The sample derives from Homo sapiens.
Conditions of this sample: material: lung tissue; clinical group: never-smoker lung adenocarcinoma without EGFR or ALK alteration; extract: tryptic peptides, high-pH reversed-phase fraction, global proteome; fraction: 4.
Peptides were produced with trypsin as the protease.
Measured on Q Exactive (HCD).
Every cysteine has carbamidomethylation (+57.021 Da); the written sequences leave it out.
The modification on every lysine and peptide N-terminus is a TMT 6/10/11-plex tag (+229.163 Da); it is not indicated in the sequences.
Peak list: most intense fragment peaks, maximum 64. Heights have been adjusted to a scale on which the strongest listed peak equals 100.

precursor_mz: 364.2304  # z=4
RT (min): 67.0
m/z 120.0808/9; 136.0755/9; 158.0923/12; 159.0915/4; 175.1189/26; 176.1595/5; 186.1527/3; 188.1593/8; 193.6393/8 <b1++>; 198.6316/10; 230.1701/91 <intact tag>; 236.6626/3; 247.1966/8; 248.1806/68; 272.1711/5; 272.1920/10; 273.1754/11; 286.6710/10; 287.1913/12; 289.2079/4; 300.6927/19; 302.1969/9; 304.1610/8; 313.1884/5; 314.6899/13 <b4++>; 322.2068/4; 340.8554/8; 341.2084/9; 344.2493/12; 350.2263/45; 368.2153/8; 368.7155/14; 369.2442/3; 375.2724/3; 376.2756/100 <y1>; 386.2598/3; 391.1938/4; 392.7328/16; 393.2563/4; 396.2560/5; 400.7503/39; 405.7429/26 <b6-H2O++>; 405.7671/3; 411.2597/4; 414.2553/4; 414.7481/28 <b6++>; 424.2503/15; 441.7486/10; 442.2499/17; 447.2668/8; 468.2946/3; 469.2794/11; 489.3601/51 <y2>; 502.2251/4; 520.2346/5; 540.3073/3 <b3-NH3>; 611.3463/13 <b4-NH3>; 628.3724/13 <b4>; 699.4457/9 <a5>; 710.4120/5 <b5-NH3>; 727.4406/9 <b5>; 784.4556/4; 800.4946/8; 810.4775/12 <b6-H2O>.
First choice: RNGAVTHIK
Posterior probability: 99%
Alternative assignments: none found
Chemical formula: C58[13C]8H114N18[15N]2O16; Monoisotopic mass: 1452.8931 Da; Mass error: -0.4 ppm; Explained intensity: 42%; Bond coverage: 6 of 8; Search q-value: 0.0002